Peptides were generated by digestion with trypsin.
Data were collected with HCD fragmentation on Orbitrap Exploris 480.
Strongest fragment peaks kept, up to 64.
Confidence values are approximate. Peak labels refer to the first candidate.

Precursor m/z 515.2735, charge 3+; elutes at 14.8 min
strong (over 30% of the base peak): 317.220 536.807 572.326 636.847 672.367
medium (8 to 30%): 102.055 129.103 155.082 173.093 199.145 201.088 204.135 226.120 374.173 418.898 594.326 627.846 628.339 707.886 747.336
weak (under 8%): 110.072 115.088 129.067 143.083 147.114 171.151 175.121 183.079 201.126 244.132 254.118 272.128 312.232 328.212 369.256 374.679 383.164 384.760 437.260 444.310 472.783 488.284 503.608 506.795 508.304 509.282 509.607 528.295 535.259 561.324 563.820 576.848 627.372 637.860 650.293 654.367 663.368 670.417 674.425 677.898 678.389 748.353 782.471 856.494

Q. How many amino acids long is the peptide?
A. It has 14 residues.

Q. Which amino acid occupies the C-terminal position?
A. Arginine [R].

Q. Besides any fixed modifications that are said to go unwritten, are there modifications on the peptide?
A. The answer is no.

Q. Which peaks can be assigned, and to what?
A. 175.121: y1 | 444.310: y3 | 437.260: y6++ | 472.783: y7++ | 536.807: y9++ | 572.326: y10++ | 636.847: y11++ | 672.367: y12++ | 707.886: y13++ | 201.088: b2 | 272.128: b3 | 528.295: y9-NH3++ | 627.846: y11-H2O++ | 628.339: y11-NH3++ | 663.368: y12-H2O++ | 183.079: b2-H2O | 254.118: b3-H2O | 102.055: a1 | 173.093: a2 | 244.132: a3 | 115.088: int AA-CO | 129.067: int AG | 143.083: int AA

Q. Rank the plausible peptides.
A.
1. EAAEAGAAWKDRLR (0.99)

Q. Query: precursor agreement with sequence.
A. Theoretical m/z 515.2707; mass error +5.4 ppm.